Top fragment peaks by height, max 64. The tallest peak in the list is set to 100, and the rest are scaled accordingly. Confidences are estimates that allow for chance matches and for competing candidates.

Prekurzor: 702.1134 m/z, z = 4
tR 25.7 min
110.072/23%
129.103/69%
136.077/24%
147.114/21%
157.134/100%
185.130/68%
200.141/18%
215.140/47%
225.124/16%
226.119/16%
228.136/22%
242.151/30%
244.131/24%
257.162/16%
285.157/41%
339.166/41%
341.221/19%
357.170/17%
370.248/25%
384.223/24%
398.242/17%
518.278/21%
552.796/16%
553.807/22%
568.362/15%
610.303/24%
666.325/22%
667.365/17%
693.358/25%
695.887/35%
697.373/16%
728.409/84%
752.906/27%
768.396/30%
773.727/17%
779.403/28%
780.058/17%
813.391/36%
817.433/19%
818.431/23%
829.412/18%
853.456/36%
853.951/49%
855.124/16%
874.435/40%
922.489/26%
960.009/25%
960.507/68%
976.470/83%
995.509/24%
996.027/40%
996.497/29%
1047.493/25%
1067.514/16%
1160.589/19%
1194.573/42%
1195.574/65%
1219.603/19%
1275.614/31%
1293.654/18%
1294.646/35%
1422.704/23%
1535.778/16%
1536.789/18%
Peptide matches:
1) ELNLDMEKTNLNGGAVALGHPIGASGAR: 90%
Modifications: none | Theoretical neutral mass: 2804.4239 Da | Bond coverage: 10 of 27 | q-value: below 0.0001 | Species: Acididesulfobacillus acetoxydans
Assigned peaks: y6 at 518.278; y8 at 728.409; y10 at 922.489; y12++ at 553.807; y15++ at 667.365; y16++ at 695.887; y17++ at 752.906; y22+++ at 697.373; y24+++ at 779.403; b3 at 357.170; b20+++ at 693.358; b2-H2O at 225.124; b3-H2O at 339.166; a2 at 215.140; int. GAV at 228.136; int. AVA at 242.151; int. LNG at 285.157; int. LNL at 341.221; Imm-H at 110.072
Further peaks fit a co-eluting peptide: KDLAYFGEFGTR [z=2] - b2 at 244.131; y6 at 666.325; y7 at 813.391; y9 at 1047.493; y11 at 1275.614

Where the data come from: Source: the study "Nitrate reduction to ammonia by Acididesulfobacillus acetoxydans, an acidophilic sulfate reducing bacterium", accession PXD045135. Organism(s): Acididesulfobacillus acetoxydans. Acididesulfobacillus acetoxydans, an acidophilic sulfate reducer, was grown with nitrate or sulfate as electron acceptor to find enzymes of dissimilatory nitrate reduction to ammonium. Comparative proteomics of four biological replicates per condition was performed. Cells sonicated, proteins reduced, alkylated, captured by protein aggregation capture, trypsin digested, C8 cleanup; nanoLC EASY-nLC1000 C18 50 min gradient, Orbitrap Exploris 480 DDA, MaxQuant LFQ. Cleaved with trypsin. Measured on Orbitrap Exploris 480 (HCD).